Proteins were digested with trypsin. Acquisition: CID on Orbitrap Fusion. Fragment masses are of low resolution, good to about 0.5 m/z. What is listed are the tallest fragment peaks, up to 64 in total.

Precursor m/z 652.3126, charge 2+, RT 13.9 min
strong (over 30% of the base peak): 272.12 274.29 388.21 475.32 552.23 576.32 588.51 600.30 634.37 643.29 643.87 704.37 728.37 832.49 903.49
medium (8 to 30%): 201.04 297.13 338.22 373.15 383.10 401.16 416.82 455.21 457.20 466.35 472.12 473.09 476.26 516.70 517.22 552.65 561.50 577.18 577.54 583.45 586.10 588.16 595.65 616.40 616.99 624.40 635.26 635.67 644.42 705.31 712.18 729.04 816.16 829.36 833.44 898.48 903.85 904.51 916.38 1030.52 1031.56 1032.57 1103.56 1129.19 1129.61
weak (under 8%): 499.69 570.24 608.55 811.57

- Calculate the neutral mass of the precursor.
  Subtract 1.00728 from the m/z and multiply the result by 2: 1302.611 Da.

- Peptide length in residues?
  12 amino acid residues.

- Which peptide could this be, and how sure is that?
  AEAEAQQTSNVR
Certainty: firm

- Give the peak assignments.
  [(576.32, "y5"), (475.32, "y4"), (832.49, "y7"), (704.37, "y6"), (643.29, "precursor-H2O²⁺"), (552.23, "y10²⁺"), (728.37, "b7"), (903.49, "y8"), (272.12, "b3"), (600.30, "b6"), (388.21, "y3"), (274.29, "y2"), (401.16, "b4"), (833.44, "y7 M+1"), (705.31, "y6 M+1"), (829.36, "b8"), (1129.61, "b11"), (1032.57, "y9"), (476.26, "y4 M+1"), (383.10, "b4-H2O"), (472.12, "b5"), (1103.56, "y10"), (916.38, "b9"), (1030.52, "b10"), (201.04, "b2"), (373.15, "a4"), (1031.56, "b10 M+1"), (577.18, "y5 M+1"), (416.82, "y7²⁺"), (616.99, "y11²⁺"), (898.48, "b9-H2O"), (811.57, "b8-H2O")]